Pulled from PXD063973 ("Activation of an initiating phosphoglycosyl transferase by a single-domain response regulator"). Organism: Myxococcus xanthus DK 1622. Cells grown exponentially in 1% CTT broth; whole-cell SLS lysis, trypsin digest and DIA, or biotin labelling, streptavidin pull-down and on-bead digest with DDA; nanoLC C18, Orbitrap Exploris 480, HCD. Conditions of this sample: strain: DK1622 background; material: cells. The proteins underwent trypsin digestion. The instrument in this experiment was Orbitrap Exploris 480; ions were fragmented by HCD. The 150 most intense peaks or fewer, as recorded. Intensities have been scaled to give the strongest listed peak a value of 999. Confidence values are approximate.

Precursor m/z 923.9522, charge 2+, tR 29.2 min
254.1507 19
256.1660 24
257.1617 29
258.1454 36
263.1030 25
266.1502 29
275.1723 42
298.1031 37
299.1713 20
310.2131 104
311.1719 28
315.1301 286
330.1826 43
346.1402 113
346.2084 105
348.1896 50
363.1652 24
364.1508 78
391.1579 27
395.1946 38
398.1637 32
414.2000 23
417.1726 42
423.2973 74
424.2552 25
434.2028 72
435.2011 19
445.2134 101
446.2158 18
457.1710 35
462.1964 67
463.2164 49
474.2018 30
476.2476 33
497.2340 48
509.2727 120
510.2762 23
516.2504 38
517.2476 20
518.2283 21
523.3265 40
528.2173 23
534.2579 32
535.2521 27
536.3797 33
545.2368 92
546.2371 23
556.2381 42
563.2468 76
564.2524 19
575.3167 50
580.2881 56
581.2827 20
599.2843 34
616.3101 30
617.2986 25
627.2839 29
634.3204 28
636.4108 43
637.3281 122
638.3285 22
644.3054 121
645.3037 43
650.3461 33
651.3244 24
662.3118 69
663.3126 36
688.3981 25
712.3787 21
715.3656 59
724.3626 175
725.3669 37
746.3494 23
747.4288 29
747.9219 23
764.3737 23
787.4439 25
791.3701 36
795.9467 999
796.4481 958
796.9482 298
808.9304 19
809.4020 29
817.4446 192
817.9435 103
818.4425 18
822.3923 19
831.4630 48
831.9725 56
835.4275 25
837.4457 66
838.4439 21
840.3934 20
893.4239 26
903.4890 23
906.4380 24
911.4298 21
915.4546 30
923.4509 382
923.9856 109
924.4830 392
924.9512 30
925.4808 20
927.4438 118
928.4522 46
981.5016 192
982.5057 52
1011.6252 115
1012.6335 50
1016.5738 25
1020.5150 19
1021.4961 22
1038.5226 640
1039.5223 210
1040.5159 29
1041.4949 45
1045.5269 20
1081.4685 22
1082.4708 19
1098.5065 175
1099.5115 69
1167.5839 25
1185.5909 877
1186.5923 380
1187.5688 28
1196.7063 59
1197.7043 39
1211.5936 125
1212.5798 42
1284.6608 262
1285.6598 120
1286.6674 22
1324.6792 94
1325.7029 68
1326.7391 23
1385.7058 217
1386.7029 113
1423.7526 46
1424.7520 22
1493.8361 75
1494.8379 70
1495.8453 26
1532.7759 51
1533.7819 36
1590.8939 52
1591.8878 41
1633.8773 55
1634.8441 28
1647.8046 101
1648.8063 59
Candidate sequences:
1) AQDFTVFGGSLSGAYAQK 99%
Mods: none
Chemical formula: C83H123N21O27
Mass error: +0.1 ppm
Matched intensity: 44%
Cleavages seen: 13 of 17
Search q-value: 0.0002
Protein: Propionyl-CoA carboxylase beta chain (pccB, Q1DDA0)
Residues: 96-113
Organism: Myxococcus xanthus
Cleavage: one end was not made by the enzyme
Order taken from the database: A1-Q2, G9-S10, G13-A14, Q17-K18
Explained peaks:
* 257.1617 = y2-H2O
* 258.1454 = y2-NH3
* 263.1030 = internal DF
* 275.1723 = y2
* 298.1031 = b3-NH3
* 315.1301 = b3
* 330.1826 = internal FTV-H2O
* 346.1402 = internal DFT-H2O
* 346.2084 = y3
* 348.1896 = internal FTV
* 363.1652 = internal YAQ
* 364.1508 = internal DFT
* 434.2028 = a4
* 462.1964 = b4
* 463.2164 = internal DFTV
* 509.2727 = y4
* 510.2762 = y4 13C
* 535.2521 = a5
* 545.2368 = b5-H2O
* 546.2371 = b5-H2O 13C
* 563.2468 = b5
* 564.2524 = b5 13C
* 634.3204 = y13-NH3²⁺
* 637.3281 = y6
* 638.3285 = y6 13C
* 644.3054 = b6-H2O
* 645.3037 = b6-H2O 13C
* 662.3118 = b6
* 663.3126 = b6 13C
* 724.3626 = y7
* 725.3669 = y7 13C
* 791.3701 = b7-H2O
* 837.4457 = y8
* 838.4439 = y8 13C
* 981.5016 = y10
* 982.5057 = y10 13C
* 1020.5150 = y11-H2O
* 1021.4961 = y11-NH3
* 1038.5226 = y11
* 1039.5223 = y11 13C
* 1167.5839 = y12-H2O
* 1185.5909 = y12
* 1186.5923 = y12 13C
* 1284.6608 = y13
* 1285.6598 = y13 13C
* 1286.6674 = y13 13C2
* 1385.7058 = y14
* 1386.7029 = y14 13C
* 1532.7759 = y15
* 1533.7819 = y15 13C
* 1647.8046 = y16
* 1648.8063 = y16 13C